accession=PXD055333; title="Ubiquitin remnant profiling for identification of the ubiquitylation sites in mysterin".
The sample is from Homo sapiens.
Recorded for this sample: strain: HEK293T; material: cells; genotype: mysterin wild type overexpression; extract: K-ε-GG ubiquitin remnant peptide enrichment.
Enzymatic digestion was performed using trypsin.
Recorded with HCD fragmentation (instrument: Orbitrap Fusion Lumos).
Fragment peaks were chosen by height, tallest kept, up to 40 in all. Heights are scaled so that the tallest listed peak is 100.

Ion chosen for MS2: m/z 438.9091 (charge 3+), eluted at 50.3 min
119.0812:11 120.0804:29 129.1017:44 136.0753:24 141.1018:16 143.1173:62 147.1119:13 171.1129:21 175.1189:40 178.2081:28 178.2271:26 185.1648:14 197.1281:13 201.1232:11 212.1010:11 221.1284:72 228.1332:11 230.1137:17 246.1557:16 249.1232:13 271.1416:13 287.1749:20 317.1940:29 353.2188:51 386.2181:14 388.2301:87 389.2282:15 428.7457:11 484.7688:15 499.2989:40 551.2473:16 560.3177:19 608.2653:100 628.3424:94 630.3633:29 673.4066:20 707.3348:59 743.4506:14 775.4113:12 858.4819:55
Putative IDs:
- GGLTQDLK[GG]AAAR, very strong, 99%
Modifications: a diglycine remnant of ubiquitin on K8
Formula: C54H95N19O19
Theoretical neutral mass: 1313.7052 Da
Protein's organism: Homo sapiens
Order taken from the database: G1-L3, T4-Q5
Fragment annotation:
| m/z | ion |
|---|---|
| 175.1189 | y1 |
| 228.1332 | b3 |
| 246.1557 | y2 |
| 317.1940 | y3 |
| 388.2301 | y4 |
| 484.7688 | y8-H2O++ |
| 630.3633 | y5 |
| 743.4506 | y6 |
| 858.4819 | y7 |